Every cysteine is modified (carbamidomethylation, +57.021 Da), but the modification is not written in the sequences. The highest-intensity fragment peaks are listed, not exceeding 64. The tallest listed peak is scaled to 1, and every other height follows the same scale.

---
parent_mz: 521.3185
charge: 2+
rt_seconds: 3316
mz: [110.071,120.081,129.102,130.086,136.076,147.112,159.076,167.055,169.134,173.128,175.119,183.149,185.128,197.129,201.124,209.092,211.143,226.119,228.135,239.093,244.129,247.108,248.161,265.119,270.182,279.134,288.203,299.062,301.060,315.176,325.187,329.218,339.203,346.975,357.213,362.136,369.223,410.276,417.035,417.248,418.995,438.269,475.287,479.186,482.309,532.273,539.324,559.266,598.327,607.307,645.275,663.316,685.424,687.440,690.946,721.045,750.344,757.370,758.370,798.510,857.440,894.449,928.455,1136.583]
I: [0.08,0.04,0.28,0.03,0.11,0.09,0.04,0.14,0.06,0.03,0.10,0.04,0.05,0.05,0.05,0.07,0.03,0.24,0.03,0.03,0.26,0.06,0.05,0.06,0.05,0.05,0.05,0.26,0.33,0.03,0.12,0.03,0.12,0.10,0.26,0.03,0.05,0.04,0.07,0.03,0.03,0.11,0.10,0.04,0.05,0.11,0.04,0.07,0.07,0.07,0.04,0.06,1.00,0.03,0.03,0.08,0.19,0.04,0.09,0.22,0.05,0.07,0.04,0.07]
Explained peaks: 147.112 y1, 248.161 y2, 475.287 y4, 685.424 y6, 798.510 y7, 244.129 b2, 357.213 b3, 129.102 y1-18, 130.086 y1-17, 226.119 b2-18, 339.203 b3-18, 329.218 a3, 325.187 int. PIN, 438.269 int. IPIN
Interpretation: DKIPINLTK (99%)
Error: -0.5 ppm | Share of listed intensity explained: 46%

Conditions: Recorded for this sample: organism: Cuerna striata; material: spermatostyles (pooled from several males); extract: SDS-PAGE gel slice, in-gel tryptic digest; fraction: gel slice 3. Cleaved with trypsin. Acquired on Orbitrap Fusion Lumos.